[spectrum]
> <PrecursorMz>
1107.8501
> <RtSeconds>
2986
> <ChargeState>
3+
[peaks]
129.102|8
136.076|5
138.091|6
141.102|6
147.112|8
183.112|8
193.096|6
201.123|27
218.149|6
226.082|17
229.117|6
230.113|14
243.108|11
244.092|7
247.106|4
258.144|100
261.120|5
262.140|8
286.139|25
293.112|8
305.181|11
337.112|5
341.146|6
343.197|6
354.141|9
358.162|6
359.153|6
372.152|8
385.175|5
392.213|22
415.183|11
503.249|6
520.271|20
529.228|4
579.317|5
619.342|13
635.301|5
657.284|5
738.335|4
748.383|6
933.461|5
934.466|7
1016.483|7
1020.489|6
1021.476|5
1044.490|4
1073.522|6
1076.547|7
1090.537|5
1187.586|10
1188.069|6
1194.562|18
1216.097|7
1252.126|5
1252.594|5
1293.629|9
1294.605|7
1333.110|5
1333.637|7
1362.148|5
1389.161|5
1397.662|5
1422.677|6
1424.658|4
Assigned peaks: 147.112 is y1 | 218.149 is y2 | 305.181 is y3 | 392.213 is y4 | 520.271 is y5 | 619.342 is y6 | 748.383 is y7 | 933.461 is y9 | 1020.489 is y10 | 1194.562 is y12 | 1293.629 is y13 | 1422.677 is y14 | 1333.110 is y24^2 | 286.139 is b2 | 415.183 is b3 | 529.228 is b4 | 657.284 is b5 | 129.102 is y1-H2O | 201.123 is y2-NH3 | 503.249 is y5-NH3 | 258.144 is a2 | 226.082 is int EN-H2O | 229.117 is int EV | 230.113 is int TQ | 243.108 is int NQ | 244.092 is int EN | 293.112 is int YE | 341.146 is int ETQ-H2O | 343.197 is int TQI | 354.141 is int ENQ-H2O | 359.153 is int ETQ | 372.152 is int ENQ | 136.076 is imm. Y
Assignment: [Carbamidomethyl]-DIENQYETQITQIEHEVSSSGQEVQSSAK
Chance of being right: 45%
Competing matches: D[Carbamidomethyl]IENQYETQITQIEHEVSSSGQEVQSSAK, 25%; DIE[Carbamidomethyl]NQYETQITQIEHEVSSSGQEVQSSAK, 5%; other, 25%
Too few site-determining ions to place the modification firmly.

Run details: Sample: Mus musculus. Sample conditions: material: keratinocytes; genotype: Cre-inducible TurboID-MAP3K1 transgenic. Digestion was done with trypsin. Measured on Orbitrap Eclipse (HCD).